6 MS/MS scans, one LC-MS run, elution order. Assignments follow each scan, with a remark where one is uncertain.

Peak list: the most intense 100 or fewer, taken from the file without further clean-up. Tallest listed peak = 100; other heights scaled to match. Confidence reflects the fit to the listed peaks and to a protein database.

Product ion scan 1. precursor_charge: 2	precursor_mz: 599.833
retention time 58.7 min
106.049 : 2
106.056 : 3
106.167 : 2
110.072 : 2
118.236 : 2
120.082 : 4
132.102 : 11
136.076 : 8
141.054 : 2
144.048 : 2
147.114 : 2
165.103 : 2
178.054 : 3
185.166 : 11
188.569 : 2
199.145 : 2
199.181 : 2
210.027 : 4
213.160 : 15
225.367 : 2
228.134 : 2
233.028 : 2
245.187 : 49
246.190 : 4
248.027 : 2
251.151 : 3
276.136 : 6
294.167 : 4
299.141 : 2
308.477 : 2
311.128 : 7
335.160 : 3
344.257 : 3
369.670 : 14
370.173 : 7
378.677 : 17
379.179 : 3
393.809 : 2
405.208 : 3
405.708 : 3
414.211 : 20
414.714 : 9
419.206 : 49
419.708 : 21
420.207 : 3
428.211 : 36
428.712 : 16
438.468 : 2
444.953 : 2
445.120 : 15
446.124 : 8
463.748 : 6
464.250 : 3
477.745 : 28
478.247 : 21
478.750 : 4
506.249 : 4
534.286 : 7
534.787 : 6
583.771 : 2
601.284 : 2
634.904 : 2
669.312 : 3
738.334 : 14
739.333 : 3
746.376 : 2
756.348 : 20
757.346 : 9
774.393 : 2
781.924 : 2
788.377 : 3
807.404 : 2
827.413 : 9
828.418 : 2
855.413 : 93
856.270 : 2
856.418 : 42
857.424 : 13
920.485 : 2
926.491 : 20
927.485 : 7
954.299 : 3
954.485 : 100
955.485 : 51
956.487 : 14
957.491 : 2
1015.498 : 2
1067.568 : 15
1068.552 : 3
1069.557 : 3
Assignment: RHPDYSVVLL
How sure: 99%
Molecular formula: C55H87N15O15
Protein's organism: Homo sapiens
Precursor neutral mass: 1197.651 Da
Peptide ends: one end was not made by the enzyme
Peaks accounted for:
110.07,imm. H
132.10,y1
136.08,imm. Y
185.17,internal-VL-CO
199.15,internal-VV
213.16,internal-VL
245.19,y2
246.19,y2 13C
294.17,b2
335.16,b5++
344.26,y3
369.67,b6-H2O++
370.17,b6-H2O++ 13C
378.68,b6++
379.18,b6++ 13C
419.21,b7-H2O++
419.71,b7-H2O++ 13C
420.21,b7-H2O++ 13C2
428.21,b7++
428.71,b7++ 13C
477.75,b8++
478.25,b8++ 13C
478.75,b8++ 13C2
506.25,b4
534.29,b9++
534.79,b9++ 13C
669.31,b5
738.33,b6-H2O
739.33,b6-H2O 13C
756.35,b6
757.35,b6 13C
855.41,b7
856.42,b7 13C
857.42,b7 13C2
926.49,a8
954.49,b8
955.49,b8 13C
956.49,b8 13C2
957.49,b8 13C3
1067.57,b9

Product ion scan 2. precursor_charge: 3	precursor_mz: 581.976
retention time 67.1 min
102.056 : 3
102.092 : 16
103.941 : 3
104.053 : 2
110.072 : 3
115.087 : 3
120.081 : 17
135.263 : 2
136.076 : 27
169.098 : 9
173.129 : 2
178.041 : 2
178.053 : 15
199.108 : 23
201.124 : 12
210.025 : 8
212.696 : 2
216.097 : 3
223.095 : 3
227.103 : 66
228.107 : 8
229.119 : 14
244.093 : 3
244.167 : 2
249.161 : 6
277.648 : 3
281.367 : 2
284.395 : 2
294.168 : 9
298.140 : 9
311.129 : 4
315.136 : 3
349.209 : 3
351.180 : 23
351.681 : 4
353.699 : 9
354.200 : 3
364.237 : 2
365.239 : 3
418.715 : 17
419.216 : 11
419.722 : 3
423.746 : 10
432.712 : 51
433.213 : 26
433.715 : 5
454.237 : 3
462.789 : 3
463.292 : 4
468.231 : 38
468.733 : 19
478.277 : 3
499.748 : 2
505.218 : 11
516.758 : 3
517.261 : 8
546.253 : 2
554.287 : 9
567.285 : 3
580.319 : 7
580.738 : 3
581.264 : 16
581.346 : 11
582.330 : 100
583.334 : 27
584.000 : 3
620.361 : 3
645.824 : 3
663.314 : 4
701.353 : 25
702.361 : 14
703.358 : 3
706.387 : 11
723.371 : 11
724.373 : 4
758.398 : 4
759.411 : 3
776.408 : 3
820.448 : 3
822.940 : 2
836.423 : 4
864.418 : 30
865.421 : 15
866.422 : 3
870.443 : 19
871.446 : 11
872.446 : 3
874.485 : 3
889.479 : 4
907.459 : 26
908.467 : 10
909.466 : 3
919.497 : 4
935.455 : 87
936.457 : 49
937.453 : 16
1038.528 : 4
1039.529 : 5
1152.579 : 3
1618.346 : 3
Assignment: VELLHNPAFCSLATTK
How sure: 95%
Molecular formula: C78H126N20O23S
Protein's organism: Homo sapiens
Precursor neutral mass: 1742.906 Da
Peaks accounted for:
102.06,imm. E
110.07,imm. H
120.08,imm. F
201.12,a2
229.12,b2
349.21,y3
353.70,b6++
354.20,b6++ 13C
620.36,y6
706.39,b6
723.37,y7
724.37,y7 13C
758.40,y14++
822.94,y15++
870.44,y8
871.45,y8 13C
872.45,y8 13C2
874.49,b8
1038.53,y10
1039.53,y10 13C
1152.58,y11

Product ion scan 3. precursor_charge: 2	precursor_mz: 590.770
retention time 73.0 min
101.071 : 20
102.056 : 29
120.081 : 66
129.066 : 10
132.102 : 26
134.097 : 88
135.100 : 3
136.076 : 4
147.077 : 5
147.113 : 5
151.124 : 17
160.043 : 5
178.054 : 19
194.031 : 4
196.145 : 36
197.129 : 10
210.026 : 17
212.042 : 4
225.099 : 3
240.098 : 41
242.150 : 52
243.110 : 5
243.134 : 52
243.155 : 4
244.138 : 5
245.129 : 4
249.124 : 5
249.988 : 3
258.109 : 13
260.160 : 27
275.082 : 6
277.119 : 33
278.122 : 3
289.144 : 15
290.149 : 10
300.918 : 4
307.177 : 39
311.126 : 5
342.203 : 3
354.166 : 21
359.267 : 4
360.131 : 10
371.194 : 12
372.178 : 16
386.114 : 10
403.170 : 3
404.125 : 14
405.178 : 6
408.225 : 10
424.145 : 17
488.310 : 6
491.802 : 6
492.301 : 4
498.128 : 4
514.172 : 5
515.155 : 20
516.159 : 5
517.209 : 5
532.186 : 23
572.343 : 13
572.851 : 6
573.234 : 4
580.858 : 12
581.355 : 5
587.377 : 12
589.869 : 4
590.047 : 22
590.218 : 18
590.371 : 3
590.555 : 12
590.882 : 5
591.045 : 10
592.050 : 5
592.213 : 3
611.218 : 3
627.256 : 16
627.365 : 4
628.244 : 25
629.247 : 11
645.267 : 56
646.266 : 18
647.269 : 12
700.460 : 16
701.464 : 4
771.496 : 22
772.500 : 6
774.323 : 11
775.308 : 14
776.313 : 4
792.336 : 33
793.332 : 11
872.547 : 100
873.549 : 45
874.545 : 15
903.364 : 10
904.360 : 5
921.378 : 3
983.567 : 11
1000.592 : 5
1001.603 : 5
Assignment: QNC[Carbamidomethyl]ELFEQL
How sure: 99%
Molecular formula: C50H77N13O18S
Protein's organism: Homo sapiens
Precursor neutral mass: 1179.525 Da
Peptide ends: one end was not made by the enzyme
Peaks accounted for:
101.07,a1
102.06,imm. E
120.08,imm. F
132.10,y1
225.10,b2-H2O
242.15,y2-H2O
243.11,b2
243.13,y2-NH3
243.16,y2-H2O 13C
244.14,y2-NH3 13C
260.16,y2
371.19,y3-H2O
372.18,y3-NH3
386.11,b3-NH3
404.13,internal-NC[Carbamidomethyl]E
405.18,internal-FEQ
514.17,b4-H2O
515.16,b4-NH3
516.16,b4-NH3 13C
517.21,internal-NC[Carbamidomethyl]EL
532.19,b4
627.26,b5-H2O
628.24,b5-NH3
629.25,b5-NH3 13C
645.27,b5
646.27,b5 13C
647.27,b5 13C2
774.32,b6-H2O
775.31,b6-NH3
776.31,b6-NH3 13C
792.34,b6
793.33,b6 13C
903.36,b7-H2O
904.36,b7-H2O 13C
921.38,b7

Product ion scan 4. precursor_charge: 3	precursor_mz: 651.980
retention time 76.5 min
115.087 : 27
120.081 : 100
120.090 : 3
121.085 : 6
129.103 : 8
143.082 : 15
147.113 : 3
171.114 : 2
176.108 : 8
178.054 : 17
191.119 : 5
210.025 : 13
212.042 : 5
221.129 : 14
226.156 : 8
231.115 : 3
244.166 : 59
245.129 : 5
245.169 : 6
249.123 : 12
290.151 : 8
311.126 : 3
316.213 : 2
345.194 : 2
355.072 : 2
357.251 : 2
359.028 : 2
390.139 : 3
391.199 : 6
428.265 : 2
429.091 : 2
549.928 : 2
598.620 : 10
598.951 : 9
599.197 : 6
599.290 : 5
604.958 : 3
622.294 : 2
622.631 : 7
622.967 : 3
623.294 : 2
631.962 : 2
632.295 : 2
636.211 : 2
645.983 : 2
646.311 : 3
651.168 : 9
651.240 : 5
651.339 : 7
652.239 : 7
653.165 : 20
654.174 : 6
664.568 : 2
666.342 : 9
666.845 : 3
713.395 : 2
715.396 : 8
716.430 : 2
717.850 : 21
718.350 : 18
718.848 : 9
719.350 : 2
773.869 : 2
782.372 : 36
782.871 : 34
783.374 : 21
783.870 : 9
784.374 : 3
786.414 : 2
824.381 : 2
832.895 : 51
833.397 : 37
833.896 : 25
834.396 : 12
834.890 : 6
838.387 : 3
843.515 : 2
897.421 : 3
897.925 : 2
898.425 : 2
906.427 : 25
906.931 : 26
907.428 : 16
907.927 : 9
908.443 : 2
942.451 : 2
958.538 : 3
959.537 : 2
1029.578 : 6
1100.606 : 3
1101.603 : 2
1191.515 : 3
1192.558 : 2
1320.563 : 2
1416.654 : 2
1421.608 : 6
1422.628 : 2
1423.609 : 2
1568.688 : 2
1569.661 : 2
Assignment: AAFTECCQAADKAACLLPK
How sure: 99%
Molecular formula: C83H136N22O26S3
Protein's organism: Homo sapiens
Precursor neutral mass: 1952.918 Da
Peaks accounted for:
115.09,a2
120.08,imm. F
121.09,imm. F 13C
129.10,y1-H2O
143.08,b2
147.11,y1
221.13,internal-FT-CO
226.16,y2-H2O
231.12,internal-FT-H2O
244.17,y2
245.17,y2 13C
249.12,internal-FT
290.15,b3
357.25,y3
391.20,b4
645.98,precursor-H2O+++
646.31,precursor-NH3+++
666.34,y13++
666.85,y13++ 13C
717.85,y14++
718.35,y14++ 13C
718.85,y14++ 13C2
719.35,y14++ 13C3
782.37,y15++
782.87,y15++ 13C
783.37,y15++ 13C2
783.87,y15++ 13C3
824.38,y16-NH3++
832.90,y16++
833.40,y16++ 13C
833.90,y16++ 13C2
834.40,y16++ 13C3
843.52,y8
897.42,y17-H2O++
897.93,y17-H2O++ 13C
898.43,y17-H2O++ 13C2
906.43,y17++
906.93,y17++ 13C
907.43,y17++ 13C2
907.93,y17++ 13C3
958.54,y9
959.54,y9 13C
1029.58,y10
1100.61,y11
1101.60,y11 13C

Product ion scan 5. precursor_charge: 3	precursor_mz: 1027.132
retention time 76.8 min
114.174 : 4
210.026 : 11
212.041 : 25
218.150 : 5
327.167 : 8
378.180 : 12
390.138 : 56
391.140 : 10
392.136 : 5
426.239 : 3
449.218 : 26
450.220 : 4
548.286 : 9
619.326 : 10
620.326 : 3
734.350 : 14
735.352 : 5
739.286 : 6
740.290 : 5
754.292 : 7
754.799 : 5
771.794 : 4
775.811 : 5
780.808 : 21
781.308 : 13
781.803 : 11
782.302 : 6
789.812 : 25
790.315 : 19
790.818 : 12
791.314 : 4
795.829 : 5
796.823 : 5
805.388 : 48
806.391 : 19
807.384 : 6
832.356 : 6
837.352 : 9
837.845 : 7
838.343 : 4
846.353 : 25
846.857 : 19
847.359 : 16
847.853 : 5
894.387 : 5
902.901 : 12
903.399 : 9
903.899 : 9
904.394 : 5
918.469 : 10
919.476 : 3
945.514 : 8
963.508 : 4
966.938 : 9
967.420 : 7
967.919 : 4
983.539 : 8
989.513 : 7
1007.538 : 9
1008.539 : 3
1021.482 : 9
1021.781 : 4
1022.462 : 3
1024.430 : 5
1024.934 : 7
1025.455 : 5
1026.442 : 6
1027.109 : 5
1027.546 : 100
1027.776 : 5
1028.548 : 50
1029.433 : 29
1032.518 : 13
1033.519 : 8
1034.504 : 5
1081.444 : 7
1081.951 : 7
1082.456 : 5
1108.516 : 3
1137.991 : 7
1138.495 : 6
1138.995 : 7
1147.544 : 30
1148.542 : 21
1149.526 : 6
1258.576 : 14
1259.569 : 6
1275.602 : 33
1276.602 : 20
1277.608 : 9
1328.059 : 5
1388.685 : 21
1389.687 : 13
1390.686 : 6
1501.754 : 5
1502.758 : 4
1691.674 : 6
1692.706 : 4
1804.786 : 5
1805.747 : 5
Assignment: no peptide assigned
Precursor neutral mass: 3078.374 Da

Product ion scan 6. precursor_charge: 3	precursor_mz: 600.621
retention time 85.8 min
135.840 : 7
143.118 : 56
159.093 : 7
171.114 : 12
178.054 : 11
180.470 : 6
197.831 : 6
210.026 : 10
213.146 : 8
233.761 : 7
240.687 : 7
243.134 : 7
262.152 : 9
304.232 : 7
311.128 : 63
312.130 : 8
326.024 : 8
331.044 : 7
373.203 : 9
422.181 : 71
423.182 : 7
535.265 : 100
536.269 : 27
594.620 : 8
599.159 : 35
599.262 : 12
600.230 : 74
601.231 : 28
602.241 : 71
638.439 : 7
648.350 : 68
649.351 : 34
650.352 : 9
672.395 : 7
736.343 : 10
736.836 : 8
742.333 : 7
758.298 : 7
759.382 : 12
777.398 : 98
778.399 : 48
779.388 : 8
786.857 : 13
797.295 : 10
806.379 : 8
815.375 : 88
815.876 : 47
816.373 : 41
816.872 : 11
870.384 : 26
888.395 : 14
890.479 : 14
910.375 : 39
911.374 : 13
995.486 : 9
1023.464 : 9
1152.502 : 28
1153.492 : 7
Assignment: GLGTDEDSLIEIIC[Carbamidomethyl]SR with a sodium ion in place of a proton (+21.982 Da) (unlocalised)
How sure: 90%
Precursor neutral mass: 1798.841 Da
Peaks accounted for:
143.12,a2
171.11,b2
243.13,internal-IE
262.15,y2
422.18,y3
423.18,y3 13C
535.27,y4
536.27,y4 13C
594.62,precursor-H2O+++
648.35,y5
649.35,y5 13C
650.35,y5 13C2
736.34,y12++
759.38,y6-H2O
777.40,y6
778.40,y6 13C
786.86,y13++
797.30,b8
806.38,y14-H2O++
815.38,y14++
815.88,y14++ 13C
816.37,y14++ 13C2
816.87,y14++ 13C3
890.48,y7
910.38,b9
911.37,b9 13C
1023.46,b10
1152.50,b11

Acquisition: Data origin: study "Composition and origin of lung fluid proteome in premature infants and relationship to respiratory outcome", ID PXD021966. The sample under study is from Homo sapiens. The protease here was trypsin. Note that the data were acquired on Q Exactive with HCD fragmentation.